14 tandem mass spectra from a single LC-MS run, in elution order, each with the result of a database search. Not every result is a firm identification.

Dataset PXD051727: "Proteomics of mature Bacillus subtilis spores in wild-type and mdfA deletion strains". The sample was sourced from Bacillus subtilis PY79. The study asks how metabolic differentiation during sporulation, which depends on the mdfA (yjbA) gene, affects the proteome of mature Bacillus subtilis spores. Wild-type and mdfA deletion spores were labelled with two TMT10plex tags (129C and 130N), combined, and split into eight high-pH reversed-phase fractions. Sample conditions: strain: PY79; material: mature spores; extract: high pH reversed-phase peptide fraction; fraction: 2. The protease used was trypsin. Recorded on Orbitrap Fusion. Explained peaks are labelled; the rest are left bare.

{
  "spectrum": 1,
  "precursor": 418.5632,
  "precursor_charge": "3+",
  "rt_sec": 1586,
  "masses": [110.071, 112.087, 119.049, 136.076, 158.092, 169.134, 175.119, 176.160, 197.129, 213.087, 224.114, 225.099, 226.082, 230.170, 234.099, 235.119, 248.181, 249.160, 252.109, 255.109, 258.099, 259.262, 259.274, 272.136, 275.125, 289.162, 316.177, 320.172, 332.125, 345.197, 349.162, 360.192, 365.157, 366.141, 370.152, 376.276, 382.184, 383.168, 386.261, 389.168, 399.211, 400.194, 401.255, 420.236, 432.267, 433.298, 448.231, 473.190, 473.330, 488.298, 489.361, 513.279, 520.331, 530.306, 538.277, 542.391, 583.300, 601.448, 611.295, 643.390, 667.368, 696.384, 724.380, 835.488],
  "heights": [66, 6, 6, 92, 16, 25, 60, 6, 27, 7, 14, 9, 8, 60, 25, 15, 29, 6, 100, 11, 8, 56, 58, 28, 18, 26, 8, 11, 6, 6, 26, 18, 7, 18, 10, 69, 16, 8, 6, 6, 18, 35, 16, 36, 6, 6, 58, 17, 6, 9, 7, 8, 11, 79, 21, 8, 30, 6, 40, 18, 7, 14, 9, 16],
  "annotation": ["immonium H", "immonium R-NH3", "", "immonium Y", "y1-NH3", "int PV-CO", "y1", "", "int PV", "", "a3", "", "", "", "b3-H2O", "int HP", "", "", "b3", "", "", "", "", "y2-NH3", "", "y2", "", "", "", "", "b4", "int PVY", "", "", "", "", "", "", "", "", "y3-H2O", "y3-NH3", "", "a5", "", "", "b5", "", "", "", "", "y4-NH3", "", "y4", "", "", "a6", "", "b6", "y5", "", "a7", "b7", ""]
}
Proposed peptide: GGHPVYLIQNR
Reliability: 99%
Modified residues: none | Mass error: +0.1 ppm | Stretches of unproven order: G1-H3, I8-Q9

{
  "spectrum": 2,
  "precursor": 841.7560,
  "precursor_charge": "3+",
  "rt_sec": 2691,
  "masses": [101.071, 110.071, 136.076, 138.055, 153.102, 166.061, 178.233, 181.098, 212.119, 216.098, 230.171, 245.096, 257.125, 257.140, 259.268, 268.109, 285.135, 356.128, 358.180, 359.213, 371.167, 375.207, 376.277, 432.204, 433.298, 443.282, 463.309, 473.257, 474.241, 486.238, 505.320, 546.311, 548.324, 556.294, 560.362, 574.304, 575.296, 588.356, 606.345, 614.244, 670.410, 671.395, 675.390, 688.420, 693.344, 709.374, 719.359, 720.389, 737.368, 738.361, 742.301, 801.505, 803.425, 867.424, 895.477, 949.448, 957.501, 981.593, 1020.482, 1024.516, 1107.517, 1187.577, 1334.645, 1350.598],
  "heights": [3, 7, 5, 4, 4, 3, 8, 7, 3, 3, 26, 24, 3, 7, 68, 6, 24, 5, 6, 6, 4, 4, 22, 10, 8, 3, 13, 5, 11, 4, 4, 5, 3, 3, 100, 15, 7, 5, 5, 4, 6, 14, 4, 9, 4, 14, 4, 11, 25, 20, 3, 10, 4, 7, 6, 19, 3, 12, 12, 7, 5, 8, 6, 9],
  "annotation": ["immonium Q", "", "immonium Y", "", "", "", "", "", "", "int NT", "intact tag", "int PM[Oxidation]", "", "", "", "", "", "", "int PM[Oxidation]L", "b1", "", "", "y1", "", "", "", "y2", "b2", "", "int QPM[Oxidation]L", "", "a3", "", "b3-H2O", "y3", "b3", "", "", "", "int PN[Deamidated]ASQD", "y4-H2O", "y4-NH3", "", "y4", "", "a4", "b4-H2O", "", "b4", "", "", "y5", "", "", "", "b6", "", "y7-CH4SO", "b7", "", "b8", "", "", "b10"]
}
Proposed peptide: [TMT6plex]-ENTYPN[Deamidated]ASQDQPM[Oxidation]LQPSK[TMT6plex]
Reliability: 95%
Modified residues: a TMT 6/10/11-plex tag on the N-terminus, deamidation on N6, oxidation on M13 and a TMT 6/10/11-plex tag on K18 | Mass error: +3.8 ppm | Stretches of unproven order: P5-N6, Q9-D10, Q11-M13

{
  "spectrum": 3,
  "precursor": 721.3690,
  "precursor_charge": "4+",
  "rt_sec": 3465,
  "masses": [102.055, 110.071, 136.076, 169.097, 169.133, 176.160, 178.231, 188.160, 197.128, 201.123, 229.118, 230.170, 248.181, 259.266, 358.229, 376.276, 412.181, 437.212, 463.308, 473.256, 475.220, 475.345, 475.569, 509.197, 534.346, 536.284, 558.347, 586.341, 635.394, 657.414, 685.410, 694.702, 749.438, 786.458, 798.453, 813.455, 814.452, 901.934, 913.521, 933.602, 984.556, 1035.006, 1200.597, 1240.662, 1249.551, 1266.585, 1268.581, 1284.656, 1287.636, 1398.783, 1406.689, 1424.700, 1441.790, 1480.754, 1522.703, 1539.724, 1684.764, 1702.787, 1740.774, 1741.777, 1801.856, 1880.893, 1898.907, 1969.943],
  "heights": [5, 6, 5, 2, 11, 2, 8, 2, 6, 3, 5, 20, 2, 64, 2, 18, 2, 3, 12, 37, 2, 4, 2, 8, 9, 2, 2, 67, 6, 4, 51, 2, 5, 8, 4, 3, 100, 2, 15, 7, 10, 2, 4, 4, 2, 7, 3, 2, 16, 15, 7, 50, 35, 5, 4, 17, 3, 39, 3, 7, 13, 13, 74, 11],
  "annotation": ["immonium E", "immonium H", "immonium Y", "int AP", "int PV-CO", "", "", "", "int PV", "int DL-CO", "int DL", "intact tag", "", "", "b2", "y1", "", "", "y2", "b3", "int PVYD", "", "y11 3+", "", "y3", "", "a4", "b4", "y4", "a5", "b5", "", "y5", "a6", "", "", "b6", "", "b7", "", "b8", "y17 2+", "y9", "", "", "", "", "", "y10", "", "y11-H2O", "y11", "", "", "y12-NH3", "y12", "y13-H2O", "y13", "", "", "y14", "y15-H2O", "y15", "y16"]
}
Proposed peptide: [TMT6plex]-GADLVEVAPVYDHSEQTANTASK[TMT6plex] with a sodium ion in place of a proton (+21.982 Da); the site is not settled
Reliability: 90%

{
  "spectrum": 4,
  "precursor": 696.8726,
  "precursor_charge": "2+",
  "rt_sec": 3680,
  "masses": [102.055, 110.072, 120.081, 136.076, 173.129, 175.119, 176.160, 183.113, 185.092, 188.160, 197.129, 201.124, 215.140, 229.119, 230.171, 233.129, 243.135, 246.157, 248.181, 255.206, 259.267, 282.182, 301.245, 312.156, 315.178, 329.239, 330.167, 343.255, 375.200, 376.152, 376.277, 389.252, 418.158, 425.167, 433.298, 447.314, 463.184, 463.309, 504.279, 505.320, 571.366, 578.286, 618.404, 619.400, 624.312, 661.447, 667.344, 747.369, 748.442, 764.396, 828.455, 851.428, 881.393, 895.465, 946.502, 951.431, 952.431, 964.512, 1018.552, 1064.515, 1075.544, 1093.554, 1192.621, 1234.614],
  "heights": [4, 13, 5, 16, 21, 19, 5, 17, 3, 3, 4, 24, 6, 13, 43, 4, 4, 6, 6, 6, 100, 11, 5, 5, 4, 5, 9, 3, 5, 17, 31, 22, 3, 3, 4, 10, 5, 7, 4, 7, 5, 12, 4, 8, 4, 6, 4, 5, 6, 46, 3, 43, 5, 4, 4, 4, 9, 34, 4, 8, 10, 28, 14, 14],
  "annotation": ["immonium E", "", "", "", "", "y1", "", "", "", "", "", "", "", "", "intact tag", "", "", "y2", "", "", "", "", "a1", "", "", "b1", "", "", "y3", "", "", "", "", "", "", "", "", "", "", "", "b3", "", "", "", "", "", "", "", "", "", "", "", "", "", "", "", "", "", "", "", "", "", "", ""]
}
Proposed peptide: [TMT6plex]-VIELSMDEAR picked at isotope +1
Reliability: 45%

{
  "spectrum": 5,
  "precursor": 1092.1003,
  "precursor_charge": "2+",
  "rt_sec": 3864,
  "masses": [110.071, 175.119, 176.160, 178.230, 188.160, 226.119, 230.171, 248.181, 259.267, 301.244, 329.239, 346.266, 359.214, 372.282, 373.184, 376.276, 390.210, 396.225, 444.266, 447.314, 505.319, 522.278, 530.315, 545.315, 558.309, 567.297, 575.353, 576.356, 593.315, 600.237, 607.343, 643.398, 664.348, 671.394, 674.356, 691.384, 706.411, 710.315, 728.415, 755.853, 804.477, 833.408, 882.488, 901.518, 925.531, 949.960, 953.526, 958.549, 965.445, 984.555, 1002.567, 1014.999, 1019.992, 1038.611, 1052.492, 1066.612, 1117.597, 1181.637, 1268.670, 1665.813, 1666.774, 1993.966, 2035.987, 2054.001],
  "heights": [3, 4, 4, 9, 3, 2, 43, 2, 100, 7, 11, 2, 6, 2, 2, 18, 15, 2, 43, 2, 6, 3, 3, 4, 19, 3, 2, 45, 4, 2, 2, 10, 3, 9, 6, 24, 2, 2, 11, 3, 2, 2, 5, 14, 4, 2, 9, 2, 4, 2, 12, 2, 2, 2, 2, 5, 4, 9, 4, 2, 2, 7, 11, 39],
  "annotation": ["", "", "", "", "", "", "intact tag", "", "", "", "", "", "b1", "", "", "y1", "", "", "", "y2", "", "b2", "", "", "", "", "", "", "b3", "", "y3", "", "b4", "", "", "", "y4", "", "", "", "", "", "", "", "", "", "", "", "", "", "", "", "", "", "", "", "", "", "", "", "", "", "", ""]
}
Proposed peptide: [TMT6plex]-EYAAGENAEVIVVC[Carbamidomethyl]AK[TMT6plex] picked at isotope +2
Reliability: 35%
Lower-ranked matches: [TMT6plex]-EYAAGEN[Deamidated]AEVIVVC[Carbamidomethyl]AK[TMT6plex] picked at isotope +1 25%

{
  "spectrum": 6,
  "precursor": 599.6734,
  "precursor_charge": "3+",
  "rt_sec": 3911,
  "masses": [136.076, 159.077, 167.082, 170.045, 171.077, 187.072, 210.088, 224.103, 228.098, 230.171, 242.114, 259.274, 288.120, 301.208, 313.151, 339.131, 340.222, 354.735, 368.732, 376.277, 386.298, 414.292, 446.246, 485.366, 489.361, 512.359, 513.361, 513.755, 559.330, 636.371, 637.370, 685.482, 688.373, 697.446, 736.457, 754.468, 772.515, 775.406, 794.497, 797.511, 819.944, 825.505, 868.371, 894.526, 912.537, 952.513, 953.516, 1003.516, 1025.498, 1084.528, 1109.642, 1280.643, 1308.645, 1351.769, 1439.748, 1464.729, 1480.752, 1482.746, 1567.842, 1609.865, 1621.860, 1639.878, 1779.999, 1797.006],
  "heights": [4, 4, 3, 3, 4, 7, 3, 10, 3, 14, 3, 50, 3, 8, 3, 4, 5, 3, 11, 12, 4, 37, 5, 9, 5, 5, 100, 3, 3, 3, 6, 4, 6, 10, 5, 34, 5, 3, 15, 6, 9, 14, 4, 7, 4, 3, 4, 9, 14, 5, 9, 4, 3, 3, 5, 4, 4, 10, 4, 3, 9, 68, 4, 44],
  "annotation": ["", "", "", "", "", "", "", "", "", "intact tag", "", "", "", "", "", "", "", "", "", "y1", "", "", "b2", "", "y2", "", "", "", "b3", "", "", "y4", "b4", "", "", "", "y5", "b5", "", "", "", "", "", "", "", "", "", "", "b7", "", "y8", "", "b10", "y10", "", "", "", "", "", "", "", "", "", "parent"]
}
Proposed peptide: [TMT6plex]-SELESIDSPVIK[TMT6plex] with a sodium ion in place of a proton (+21.982 Da); the site is not settled
Reliability: 40%

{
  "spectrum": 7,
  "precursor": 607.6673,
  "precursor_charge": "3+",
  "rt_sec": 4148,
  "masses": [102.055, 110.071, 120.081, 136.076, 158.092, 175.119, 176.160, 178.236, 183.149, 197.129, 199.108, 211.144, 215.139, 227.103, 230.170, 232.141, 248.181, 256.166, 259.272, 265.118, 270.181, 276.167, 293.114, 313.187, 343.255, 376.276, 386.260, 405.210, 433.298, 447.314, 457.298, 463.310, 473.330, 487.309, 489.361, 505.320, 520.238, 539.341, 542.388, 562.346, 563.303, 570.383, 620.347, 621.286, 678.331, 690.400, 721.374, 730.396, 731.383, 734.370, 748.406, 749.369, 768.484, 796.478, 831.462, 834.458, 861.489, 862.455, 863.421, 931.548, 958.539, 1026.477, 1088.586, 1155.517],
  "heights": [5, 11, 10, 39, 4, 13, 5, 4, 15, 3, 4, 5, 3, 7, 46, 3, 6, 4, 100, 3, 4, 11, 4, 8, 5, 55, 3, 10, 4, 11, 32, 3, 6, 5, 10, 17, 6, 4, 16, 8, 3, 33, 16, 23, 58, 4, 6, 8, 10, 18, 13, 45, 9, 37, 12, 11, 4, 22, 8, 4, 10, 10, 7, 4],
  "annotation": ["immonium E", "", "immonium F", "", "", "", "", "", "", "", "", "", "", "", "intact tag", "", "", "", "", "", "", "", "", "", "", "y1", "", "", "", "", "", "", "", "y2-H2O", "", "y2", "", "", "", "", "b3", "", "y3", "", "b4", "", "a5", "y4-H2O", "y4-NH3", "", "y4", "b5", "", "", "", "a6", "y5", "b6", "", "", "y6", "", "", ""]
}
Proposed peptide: [TMT6plex]-ADFDALPIQDEK[TMT6plex] picked at isotope +1
Reliability: 99%
Modified residues: a TMT 6/10/11-plex tag on the N-terminus and a TMT 6/10/11-plex tag on K12 | Stretches of unproven order: A1-F3

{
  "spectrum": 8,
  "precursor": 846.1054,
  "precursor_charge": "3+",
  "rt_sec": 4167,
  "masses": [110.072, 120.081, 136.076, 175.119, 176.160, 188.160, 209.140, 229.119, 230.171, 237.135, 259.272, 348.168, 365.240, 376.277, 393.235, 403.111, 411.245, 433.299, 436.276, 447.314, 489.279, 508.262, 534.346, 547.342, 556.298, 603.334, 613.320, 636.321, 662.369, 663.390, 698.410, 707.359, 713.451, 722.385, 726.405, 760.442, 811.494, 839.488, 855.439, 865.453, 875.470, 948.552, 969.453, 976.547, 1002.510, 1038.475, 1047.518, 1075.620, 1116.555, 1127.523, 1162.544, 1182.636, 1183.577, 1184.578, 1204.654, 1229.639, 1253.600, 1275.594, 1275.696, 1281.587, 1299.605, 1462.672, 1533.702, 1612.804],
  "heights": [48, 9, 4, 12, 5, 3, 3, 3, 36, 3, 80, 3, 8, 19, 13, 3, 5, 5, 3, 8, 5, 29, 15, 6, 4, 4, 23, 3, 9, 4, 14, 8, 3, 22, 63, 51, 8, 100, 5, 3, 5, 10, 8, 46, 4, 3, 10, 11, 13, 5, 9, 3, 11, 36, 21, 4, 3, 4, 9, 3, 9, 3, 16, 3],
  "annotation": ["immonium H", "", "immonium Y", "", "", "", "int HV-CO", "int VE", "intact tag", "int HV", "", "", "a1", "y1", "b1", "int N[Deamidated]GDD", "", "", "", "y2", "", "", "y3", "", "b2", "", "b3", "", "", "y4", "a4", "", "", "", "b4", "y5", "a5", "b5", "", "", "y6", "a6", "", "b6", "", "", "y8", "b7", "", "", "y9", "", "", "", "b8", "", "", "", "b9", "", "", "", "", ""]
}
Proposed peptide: [TMT6plex]-YYGLLHVEAVN[Deamidated]GDDPESAK[TMT6plex]
Reliability: 90%
Modified residues: a TMT 6/10/11-plex tag on the N-terminus, deamidation on N11 and a TMT 6/10/11-plex tag on K19 | Mass error: +1.8 ppm | Stretches of unproven order: G12-D13

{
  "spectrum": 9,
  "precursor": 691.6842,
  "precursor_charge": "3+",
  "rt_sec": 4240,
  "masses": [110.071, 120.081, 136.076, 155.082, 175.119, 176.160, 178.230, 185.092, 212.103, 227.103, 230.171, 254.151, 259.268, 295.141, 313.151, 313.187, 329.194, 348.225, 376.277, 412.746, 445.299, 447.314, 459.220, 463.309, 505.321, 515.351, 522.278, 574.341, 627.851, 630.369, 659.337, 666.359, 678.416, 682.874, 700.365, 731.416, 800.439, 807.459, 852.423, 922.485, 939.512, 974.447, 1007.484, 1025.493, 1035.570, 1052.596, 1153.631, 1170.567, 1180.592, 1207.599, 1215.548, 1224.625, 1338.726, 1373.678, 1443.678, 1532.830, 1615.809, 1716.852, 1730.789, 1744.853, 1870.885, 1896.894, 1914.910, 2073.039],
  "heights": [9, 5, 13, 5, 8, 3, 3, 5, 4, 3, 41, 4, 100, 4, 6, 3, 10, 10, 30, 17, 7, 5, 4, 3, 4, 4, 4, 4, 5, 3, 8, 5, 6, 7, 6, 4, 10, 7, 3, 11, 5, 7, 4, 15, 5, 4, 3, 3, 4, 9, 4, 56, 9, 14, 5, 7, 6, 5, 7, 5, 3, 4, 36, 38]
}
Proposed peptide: no peptide assigned

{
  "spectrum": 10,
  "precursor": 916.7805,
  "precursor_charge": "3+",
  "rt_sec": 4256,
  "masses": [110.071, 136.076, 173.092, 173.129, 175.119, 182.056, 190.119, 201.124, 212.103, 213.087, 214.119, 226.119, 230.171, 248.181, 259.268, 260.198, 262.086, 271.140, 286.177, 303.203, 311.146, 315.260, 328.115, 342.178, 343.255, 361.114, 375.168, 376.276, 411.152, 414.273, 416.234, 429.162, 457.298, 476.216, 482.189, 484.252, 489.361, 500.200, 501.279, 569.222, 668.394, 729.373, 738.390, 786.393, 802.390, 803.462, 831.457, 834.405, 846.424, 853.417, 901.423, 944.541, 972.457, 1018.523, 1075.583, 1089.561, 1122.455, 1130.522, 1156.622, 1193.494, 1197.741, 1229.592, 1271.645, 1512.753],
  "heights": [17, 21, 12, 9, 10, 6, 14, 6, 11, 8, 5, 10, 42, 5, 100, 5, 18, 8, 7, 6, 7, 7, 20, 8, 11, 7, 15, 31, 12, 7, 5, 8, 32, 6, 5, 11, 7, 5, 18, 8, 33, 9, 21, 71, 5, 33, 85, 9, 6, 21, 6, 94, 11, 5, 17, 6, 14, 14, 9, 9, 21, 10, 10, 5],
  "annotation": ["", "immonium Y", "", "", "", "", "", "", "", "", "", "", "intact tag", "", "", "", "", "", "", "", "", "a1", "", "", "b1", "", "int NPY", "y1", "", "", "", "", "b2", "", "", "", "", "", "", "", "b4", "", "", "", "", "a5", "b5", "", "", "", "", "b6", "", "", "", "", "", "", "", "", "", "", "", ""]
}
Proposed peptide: [TMT6plex]-LNNPYLIC[Carbamidomethyl]DMEQ[Deamidated]YEN[Deamidated]LMK[TMT6plex]
Reliability: 35%
Lower-ranked matches: [TMT6plex]-LNNPYLIC[Carbamidomethyl]DMEQYEN[Deamidated]LMK[TMT6plex] picked at isotope +1 10%

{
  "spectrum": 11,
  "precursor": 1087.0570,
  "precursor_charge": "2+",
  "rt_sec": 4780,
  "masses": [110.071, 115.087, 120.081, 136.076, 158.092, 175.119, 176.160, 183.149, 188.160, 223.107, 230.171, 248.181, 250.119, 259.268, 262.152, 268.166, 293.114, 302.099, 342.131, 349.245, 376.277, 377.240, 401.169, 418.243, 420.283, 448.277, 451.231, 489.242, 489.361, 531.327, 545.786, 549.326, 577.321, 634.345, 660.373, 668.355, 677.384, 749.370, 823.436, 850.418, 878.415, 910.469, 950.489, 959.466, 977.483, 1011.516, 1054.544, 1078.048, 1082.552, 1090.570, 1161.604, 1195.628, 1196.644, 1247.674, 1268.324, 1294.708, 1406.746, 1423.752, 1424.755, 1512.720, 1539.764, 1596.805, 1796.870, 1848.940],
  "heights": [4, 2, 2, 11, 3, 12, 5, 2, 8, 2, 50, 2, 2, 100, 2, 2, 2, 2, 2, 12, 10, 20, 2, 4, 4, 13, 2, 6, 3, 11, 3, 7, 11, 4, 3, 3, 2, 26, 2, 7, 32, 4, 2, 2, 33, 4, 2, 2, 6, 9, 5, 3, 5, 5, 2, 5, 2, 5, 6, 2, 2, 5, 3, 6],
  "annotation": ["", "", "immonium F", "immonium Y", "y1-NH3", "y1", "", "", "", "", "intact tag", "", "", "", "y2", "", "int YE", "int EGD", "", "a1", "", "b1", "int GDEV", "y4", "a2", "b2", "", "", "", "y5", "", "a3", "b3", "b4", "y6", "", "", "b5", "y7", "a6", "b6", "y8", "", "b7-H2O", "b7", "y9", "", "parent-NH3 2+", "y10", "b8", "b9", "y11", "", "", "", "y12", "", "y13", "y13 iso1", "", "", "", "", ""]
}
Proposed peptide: [TMT6plex]-FAEGDEVIATSYELGVSR picked at isotope +1
Reliability: 99%
Modified residues: a TMT 6/10/11-plex tag on the N-terminus | Stretches of unproven order: G15-V16

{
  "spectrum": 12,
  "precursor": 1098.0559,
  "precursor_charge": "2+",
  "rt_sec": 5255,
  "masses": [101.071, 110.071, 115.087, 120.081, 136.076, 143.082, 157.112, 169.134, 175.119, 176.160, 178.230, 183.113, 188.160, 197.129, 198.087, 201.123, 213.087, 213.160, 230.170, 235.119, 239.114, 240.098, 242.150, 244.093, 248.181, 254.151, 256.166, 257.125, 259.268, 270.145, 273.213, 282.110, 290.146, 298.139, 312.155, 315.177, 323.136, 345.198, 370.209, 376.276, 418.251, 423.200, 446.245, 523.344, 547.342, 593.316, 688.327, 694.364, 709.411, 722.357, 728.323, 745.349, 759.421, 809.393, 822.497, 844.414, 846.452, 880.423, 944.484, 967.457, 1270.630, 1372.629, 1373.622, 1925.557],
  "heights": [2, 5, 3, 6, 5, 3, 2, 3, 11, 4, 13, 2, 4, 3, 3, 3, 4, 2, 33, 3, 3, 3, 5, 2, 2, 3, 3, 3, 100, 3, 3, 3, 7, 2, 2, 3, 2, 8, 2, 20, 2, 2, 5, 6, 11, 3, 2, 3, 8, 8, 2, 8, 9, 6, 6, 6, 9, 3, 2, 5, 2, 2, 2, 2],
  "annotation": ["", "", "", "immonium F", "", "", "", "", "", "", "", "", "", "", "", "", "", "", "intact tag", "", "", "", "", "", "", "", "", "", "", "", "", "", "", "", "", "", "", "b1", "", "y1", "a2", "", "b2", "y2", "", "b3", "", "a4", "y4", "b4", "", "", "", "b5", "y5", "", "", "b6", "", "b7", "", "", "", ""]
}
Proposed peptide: [TMT6plex]-DTFESASEFELGEFK[TMT6plex] picked at isotope +1
Reliability: 99%
Modified residues: a TMT 6/10/11-plex tag on the N-terminus and a TMT 6/10/11-plex tag on K15 | Stretches of unproven order: E8-E10, G12-E13

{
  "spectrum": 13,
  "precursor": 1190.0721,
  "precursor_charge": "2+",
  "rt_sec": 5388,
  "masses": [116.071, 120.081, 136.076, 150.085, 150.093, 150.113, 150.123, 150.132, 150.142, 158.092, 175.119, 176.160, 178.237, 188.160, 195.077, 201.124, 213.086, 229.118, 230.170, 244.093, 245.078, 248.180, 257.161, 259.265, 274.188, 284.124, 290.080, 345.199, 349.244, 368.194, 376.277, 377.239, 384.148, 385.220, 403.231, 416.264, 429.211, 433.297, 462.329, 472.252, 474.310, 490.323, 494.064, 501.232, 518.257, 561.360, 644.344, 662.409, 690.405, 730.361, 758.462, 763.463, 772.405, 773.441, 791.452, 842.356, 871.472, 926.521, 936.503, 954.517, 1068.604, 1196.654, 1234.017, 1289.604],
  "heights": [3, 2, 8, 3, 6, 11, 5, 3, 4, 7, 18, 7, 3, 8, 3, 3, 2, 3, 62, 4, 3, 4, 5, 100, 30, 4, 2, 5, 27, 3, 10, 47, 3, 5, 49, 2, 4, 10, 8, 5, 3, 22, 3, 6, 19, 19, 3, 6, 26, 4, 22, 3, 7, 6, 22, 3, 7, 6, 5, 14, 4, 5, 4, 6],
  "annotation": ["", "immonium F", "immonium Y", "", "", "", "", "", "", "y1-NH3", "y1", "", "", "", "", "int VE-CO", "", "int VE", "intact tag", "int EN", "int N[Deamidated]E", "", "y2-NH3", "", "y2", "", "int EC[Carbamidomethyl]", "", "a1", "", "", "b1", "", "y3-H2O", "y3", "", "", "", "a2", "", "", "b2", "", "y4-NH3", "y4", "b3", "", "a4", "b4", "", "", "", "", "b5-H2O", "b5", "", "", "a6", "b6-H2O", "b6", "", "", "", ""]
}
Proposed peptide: [TMT6plex]-FIAETYLENVEC[Carbamidomethyl]YN[Deamidated]EVR
Reliability: 90%
Modified residues: a TMT 6/10/11-plex tag on the N-terminus, carbamidomethylation on C12 and deamidation on N14 | Mass error: -0.3 ppm | Stretches of unproven order: L7-Y13

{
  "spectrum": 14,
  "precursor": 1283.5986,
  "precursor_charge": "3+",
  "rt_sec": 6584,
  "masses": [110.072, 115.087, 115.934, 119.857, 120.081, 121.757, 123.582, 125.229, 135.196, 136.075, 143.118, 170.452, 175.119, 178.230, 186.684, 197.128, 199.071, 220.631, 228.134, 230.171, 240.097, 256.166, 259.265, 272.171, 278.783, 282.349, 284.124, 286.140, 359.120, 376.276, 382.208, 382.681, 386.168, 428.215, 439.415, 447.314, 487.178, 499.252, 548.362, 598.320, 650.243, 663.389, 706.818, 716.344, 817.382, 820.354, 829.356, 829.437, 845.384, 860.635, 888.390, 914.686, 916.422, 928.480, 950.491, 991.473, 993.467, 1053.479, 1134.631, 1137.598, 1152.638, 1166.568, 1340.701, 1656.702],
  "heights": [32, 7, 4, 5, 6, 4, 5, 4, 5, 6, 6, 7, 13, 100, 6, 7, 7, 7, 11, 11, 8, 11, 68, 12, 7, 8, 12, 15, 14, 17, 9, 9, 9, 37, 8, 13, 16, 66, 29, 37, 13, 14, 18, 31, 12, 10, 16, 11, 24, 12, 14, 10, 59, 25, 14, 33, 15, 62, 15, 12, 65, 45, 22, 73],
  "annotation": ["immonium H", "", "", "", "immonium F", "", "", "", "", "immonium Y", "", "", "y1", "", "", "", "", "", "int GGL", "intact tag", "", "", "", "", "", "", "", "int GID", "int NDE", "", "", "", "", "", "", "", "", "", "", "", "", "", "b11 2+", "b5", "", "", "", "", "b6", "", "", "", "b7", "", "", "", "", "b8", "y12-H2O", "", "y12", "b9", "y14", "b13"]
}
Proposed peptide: [TMT6plex]-EAGNDEAHLMDEDFVEALEYGMPPTGGLGIGIDR picked at isotope +1
Reliability: 90%
Modified residues: a TMT 6/10/11-plex tag on the N-terminus | Stretches of unproven order: E1-D5, M10-D11, E12-D13, F14-Y20, G21-M22, P23-D33